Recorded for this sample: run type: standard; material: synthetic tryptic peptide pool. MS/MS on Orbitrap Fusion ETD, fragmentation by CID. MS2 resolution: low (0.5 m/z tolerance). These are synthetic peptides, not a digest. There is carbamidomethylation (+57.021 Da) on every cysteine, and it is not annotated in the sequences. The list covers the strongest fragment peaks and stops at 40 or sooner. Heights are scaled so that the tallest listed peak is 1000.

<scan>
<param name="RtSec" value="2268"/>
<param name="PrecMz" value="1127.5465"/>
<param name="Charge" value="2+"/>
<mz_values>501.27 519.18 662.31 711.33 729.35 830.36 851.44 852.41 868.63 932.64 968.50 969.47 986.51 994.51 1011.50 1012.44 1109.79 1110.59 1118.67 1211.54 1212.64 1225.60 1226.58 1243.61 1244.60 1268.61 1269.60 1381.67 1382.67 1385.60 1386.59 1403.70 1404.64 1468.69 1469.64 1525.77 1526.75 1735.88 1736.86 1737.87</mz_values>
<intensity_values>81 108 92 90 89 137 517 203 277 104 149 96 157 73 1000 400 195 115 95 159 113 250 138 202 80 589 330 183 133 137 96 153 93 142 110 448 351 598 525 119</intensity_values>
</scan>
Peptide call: MTGTQPIGSLGSICPNSYGSVK (highly likely, 90%)
Mods: only the fixed ones
Elemental formula: C95H156N26O33S2
Share of listed intensity explained: 90%
Backbone bonds with an ion: 9 of 21
Measured neutral mass: 2253.078 Da
Order not shown by the fragments: M1-T4, P6-I7, S12-I13, P15-K22
Labelled peaks:
- b5-H2O, 501.27
- b5, 519.18
- b7-H2O, 711.33
- b7, 729.35
- y8, 851.44
- y8 isotope, 852.41
- y17++, 868.63
- y18++, 932.64
- b10-H2O, 968.50
- b10, 986.51
- y9-NH3, 994.51
- y9, 1011.50
- y9 isotope, 1012.44
- parent-H2O++, 1118.67
- y11, 1211.54
- y11 isotope, 1212.64
- b13-H2O, 1225.60
- b13, 1243.61
- b13 isotope, 1244.60
- y12, 1268.61
- y12 isotope, 1269.60
- y13, 1381.67
- y13 isotope, 1382.67
- b14-H2O, 1385.60
- b14-H2O isotope, 1386.59
- b14, 1403.70
- b14 isotope, 1404.64
- y14, 1468.69
- y14 isotope, 1469.64
- y15, 1525.77
- y15 isotope, 1526.75
- y17, 1735.88
- y17 isotope, 1736.86